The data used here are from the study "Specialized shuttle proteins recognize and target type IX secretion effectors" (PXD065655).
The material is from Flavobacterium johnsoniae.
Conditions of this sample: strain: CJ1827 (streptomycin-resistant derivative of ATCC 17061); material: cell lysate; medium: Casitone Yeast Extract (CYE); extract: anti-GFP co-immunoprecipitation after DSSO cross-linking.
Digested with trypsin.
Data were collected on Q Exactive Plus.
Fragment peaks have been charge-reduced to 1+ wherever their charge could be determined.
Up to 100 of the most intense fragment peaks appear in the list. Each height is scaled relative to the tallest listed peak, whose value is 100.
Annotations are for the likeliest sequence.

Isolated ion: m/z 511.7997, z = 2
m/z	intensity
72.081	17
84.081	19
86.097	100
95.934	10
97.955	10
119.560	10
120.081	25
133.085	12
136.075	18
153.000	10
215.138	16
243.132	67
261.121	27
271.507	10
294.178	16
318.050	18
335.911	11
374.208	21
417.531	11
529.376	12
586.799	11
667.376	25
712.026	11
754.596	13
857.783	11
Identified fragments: 84.081 -> immonium K-NH3, 86.097 -> immonium L/I, 120.081 -> immonium F, 136.075 -> immonium Y, 215.138 -> a2+, 243.132 -> b2+, 261.121 -> internal PY, 294.178 -> y2+, 374.208 -> internal IPY, 667.376 -> y5+
Proposed sequence: LEIPYIFK
ID confidence: strong
Not ruled out: nothing close
Modified residues: none; Elemental formula: C52H79N9O12; Calculated monoisotopic mass: 1021.5848 Da; Precursor error: +0.0 ppm; Backbone bonds with an ion: 3 of 7; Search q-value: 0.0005; Protein: Surface antigen (SAMN05444388_103392, A0A1M5L9S1); Neutral mass: 1021.585 Da